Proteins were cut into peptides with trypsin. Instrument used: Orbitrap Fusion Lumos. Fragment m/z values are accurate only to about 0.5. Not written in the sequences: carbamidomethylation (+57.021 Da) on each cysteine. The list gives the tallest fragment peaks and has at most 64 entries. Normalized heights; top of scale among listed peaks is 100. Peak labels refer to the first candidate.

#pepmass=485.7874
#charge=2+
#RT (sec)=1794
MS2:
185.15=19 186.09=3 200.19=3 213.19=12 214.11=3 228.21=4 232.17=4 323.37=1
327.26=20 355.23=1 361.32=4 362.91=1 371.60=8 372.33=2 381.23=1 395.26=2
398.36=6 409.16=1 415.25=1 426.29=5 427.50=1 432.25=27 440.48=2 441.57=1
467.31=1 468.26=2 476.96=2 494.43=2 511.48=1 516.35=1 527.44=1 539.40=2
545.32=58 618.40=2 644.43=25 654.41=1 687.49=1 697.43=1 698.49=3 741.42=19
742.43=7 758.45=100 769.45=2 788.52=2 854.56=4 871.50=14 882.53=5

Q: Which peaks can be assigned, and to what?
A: {"y2 +GR": 232.17, "y3 +E": 361.32, "y4 +A": 432.25, "y5 +L": 545.32, "y6 +V": 644.43, "y7 +N": 758.45, "y8 +L": 871.50, "b2 +VL": 213.19, "b3 +N": 327.26, "b4 +V": 426.29, "b5 +L": 539.40, "y7-NH3": 741.42, "y8-NH3": 854.56, "a2": 185.15, "a4": 398.36, "parent-H2O++": 476.96, "y7-NH3 M+1": 742.43}

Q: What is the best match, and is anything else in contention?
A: VLNVLAEGR
Confidence: 0.99

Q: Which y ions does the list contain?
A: y2, y3, y4, y5, y6, y7 and y8.

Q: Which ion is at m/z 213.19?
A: m/z 213.19, ion b2, the first 2 residues (VL), charge 1+.

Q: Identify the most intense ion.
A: That's y7 at m/z 758.45, in other words the last 7 residues (NVLAEGR), charge 1+.

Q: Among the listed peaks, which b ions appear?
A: b2, b3, b4 and b5.